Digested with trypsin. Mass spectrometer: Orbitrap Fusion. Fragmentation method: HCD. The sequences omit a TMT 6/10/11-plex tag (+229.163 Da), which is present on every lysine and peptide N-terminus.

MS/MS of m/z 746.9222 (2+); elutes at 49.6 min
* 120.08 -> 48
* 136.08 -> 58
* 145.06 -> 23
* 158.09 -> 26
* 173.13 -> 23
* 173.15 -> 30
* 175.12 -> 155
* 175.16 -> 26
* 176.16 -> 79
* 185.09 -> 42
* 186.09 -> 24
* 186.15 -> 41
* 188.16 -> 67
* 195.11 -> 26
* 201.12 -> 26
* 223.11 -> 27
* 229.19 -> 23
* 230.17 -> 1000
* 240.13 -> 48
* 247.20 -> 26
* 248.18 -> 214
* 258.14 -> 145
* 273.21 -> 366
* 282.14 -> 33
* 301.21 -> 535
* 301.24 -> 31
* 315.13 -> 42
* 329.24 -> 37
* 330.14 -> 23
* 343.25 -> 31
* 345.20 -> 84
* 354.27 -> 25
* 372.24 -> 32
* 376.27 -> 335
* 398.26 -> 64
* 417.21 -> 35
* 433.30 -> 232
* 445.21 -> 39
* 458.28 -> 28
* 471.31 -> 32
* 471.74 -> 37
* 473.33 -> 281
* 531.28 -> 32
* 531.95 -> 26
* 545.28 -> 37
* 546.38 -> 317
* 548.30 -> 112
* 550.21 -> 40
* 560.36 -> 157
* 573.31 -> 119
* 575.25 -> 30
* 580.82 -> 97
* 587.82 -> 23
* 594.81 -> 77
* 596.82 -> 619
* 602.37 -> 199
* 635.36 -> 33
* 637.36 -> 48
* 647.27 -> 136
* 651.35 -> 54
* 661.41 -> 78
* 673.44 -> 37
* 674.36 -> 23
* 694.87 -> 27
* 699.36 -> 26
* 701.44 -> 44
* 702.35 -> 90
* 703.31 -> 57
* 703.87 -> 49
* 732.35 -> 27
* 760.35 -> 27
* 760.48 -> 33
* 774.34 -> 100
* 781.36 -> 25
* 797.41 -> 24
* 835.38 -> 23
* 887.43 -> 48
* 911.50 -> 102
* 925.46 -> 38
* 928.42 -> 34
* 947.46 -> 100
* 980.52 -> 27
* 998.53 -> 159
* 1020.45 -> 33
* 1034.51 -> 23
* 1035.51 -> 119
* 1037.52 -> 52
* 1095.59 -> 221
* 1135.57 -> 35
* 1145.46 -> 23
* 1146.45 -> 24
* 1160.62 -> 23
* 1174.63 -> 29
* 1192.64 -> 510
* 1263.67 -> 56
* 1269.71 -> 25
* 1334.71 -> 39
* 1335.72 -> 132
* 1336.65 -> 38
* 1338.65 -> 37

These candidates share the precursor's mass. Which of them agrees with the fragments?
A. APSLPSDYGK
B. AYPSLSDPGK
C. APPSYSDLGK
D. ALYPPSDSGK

C

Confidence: 98%
Labelled peaks: 136.08 -> Imm-Y, 185.09 -> internal PS, 195.11 -> internal PP, 230.17 -> cleaved tag, 273.21 -> a1, 282.14 -> internal PPS, 301.21 -> b1, 376.27 -> y1, 398.26 -> b2, 433.30 -> y2, 445.21 -> internal PPSY, 546.38 -> y3, 548.30 -> y8^2, 550.21 -> internal PSYSD, 587.82 -> y9-18^2, 596.82 -> y9^2, 647.27 -> internal PPSYSD, 661.41 -> y4, 911.50 -> y6, 947.46 -> b7, 980.52 -> y7-18, 998.53 -> y7, 1095.59 -> y8, 1174.63 -> y9-18, 1192.64 -> y9